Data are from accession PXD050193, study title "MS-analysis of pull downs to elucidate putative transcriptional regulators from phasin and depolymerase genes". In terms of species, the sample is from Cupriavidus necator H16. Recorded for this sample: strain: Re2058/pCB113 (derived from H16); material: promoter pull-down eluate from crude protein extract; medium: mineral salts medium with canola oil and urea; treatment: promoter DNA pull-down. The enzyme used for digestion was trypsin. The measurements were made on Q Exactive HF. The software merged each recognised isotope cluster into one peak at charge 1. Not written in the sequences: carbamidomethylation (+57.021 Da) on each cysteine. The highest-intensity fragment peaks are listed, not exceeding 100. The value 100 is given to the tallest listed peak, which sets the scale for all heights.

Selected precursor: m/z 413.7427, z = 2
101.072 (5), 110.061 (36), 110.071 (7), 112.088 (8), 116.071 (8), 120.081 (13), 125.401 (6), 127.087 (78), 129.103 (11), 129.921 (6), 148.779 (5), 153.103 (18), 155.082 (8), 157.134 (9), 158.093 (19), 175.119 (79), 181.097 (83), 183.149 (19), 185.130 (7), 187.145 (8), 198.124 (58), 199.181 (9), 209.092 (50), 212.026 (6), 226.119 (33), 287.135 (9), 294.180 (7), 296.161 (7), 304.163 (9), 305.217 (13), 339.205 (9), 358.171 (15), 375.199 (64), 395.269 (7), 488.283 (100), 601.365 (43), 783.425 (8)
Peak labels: 175.119 -> y1, 304.163 -> y2, 375.199 -> y3, 488.283 -> y4, 601.365 -> y5, 155.082 -> b1, 226.119 -> b2, 339.205 -> b3, 158.093 -> y1-NH3, 287.135 -> y2-NH3, 358.171 -> y3-NH3, 209.092 -> b2-NH3, 127.087 -> a1, 198.124 -> a2, 157.134 -> internal-AL-CO, 185.130 -> internal-AL, 101.072 -> imm. Q, 112.088 -> imm. R-NH3
Peptide call: [Delta:H(2)C(2)]-QALLAER
P(correct): 0.90
Alternatives: none found
Mods: an acetaldehyde adduct on the N-terminus
Share of listed intensity explained: 69%
Cleavages seen: 6 of 6
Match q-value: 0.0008
Organism: Cupriavidus necator